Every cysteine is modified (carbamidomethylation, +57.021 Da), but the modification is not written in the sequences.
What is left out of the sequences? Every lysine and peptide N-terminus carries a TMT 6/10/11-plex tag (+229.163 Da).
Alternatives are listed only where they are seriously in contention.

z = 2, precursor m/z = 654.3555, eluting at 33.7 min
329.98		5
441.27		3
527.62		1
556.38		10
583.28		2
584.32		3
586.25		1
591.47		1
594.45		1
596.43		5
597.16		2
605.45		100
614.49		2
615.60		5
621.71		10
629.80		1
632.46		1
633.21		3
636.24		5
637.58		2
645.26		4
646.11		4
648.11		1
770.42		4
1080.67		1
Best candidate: RTSPPVS[+79.9663]VR, 0.50; alternatively RTS[+79.9663]PPVSVR, 0.35
Positional isomers that this scan does not fully resolve.
Taxon: Mus musculus
Peaks accounted for (top candidate):
* 441.27 = y3
* 636.24 = y6-H3PO4
* 556.38 = b3-H2O
* 605.45 = precursor-H3PO4 2+
* 645.26 = precursor-H2O 2+

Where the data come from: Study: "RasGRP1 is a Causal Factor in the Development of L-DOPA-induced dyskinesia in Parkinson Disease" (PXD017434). The analysed material came from Mus musculus. Conditions of this sample: material: striatum; treatment: L-DOPA; extract: phosphopeptide enrichment (Fe-NTA). Proteins were proteolysed with trypsin. Spectra were recorded on Orbitrap Fusion using CID fragmentation. MS2 resolution: low (0.5 m/z tolerance).